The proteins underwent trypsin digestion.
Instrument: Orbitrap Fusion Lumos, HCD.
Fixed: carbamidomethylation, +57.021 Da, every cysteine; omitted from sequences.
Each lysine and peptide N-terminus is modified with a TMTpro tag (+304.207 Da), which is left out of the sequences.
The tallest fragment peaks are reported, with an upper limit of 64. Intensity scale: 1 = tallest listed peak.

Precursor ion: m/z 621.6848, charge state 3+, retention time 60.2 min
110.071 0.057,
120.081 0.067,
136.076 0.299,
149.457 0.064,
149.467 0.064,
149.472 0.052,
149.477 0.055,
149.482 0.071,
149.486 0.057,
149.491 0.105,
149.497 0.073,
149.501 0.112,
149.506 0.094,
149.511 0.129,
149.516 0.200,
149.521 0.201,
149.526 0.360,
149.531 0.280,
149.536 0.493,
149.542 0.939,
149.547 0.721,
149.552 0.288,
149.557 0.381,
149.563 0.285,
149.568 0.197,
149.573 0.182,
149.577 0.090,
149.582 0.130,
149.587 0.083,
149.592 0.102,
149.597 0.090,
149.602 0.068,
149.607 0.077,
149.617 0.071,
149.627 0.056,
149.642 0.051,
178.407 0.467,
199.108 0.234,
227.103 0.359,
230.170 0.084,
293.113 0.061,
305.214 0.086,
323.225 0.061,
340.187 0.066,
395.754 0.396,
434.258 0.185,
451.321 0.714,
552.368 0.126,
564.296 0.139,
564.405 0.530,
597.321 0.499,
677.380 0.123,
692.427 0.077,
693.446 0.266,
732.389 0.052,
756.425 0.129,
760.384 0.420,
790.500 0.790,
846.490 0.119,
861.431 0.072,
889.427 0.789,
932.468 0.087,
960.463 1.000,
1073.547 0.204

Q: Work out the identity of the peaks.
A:
mz,ion
136.076,imm Y
199.108,int PE-CO
227.103,int PE
293.113,int YE
305.214,cleaved tag
340.187,int LPE
395.754,y(4)++
434.258,b(1)
451.321,y(1)
564.405,y(2)
597.321,b(2)
693.446,y(3)
732.389,a(3)
760.384,b(3)
790.500,y(4)
861.431,a(4)
889.427,b(4)
932.468,a(5)
960.463,b(5)
1073.547,b(6)

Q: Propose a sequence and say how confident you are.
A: EYYEALPELK [confident]

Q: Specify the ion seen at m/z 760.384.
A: At m/z 760.384 the ion is b(3), which denotes the first 3 residues (EYY), charge 1+.

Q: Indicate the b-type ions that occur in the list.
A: b1, b2, b3, b4, b5 and b6.

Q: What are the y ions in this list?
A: y1, y2, y3 and y4.

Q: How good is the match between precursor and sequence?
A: We calculate m/z 621.6847, so the error is +0.2 ppm.